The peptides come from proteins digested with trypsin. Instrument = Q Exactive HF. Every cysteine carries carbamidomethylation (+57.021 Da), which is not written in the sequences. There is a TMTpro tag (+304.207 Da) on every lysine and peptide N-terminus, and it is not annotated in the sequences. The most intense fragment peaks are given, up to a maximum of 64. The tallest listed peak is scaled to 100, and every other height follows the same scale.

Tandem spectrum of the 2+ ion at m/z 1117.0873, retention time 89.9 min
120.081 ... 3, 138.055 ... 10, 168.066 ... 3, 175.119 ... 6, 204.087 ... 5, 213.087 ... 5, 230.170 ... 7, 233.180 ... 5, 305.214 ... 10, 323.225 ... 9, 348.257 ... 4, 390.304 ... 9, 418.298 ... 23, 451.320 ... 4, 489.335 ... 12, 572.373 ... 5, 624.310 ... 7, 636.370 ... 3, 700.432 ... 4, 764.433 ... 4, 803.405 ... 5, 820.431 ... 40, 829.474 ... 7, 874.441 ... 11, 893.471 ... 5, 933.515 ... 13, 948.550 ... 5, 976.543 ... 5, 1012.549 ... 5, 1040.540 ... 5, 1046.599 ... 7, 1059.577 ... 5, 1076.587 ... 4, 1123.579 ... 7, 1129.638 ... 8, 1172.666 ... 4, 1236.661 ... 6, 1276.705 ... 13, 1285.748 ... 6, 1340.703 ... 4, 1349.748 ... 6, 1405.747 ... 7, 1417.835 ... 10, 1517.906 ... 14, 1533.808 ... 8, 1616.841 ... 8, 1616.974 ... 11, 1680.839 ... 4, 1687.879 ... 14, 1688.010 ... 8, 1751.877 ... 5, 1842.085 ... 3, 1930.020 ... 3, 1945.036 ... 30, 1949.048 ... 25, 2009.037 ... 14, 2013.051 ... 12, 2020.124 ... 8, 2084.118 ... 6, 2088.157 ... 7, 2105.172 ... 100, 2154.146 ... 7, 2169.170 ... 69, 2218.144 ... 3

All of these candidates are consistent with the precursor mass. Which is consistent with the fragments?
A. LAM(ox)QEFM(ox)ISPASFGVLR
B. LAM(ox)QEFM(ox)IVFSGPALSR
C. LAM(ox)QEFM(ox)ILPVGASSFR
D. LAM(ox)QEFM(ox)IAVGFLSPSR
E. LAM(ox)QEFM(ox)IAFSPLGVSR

LAM(ox)QEFM(ox)ILPVGASSFR, option C.

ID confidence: 0.99
Assignments: 175.12: y1, 624.31: y6, 820.43: y8, 933.52: y9, 1046.60: y10, 1340.70: y12, 418.30: b1, 489.34: b2, 636.37: b3, 764.43: b4, 893.47: b5, 1040.54: b6, 803.41: y8-NH3, 1129.64: y11-CH4SO, 1276.71: y12-CH4SO, 1405.75: y13-CH4SO, 1533.81: y14-CH4SO, 1680.84: y15-CH4SO, 1751.88: y16-CH4SO, 572.37: b3-CH4SO, 700.43: b4-CH4SO, 829.47: b5-CH4SO, 976.54: b6-CH4SO, 1123.58: b7-CH4SO, 1236.66: b8-CH4SO, 1349.75: b9-CH4SO, 390.30: a1, 1012.55: a6, 120.08: immonium F, 305.21: cleaved tag